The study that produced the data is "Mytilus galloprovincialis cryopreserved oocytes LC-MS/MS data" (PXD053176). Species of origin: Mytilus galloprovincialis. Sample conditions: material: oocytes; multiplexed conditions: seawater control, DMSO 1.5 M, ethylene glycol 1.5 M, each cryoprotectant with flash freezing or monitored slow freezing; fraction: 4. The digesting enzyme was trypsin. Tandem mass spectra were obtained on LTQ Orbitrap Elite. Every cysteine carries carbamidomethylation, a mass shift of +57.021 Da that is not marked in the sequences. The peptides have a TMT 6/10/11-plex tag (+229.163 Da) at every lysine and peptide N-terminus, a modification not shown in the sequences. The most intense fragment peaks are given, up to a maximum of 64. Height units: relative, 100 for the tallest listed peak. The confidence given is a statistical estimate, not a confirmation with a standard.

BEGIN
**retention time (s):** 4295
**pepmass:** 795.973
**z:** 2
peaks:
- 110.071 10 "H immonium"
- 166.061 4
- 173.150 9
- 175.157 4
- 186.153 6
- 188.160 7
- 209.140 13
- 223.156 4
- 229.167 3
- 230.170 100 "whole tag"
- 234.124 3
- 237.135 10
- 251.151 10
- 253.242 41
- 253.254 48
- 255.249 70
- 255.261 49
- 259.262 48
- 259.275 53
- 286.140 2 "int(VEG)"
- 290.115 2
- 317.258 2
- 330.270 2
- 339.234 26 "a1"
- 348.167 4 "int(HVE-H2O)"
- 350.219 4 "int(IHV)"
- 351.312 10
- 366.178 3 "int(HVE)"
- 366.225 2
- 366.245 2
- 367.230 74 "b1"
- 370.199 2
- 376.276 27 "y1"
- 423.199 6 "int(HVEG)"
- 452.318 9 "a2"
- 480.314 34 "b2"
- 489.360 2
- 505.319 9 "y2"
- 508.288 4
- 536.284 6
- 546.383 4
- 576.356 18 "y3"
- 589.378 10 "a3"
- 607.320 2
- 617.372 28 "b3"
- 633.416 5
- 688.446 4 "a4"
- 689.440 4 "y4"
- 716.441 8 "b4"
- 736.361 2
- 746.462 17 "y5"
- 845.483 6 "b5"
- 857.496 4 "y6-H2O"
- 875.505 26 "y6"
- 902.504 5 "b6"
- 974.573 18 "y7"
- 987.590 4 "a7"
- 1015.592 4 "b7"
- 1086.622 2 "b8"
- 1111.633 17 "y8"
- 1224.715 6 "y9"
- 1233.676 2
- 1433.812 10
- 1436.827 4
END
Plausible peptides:
* HIHVEGIAEK | confident
Mods: only the fixed ones
Formula: C66[13C]8H121N17[15N]2O19
Monoisotopic mass: 1589.9295 Da
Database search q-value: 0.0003
From protein: Vitellogenin (MGAL_10B083961, A0A8B6F3S5)
Taxon: Mytilus galloprovincialis
Measured neutral mass: 1589.931 Da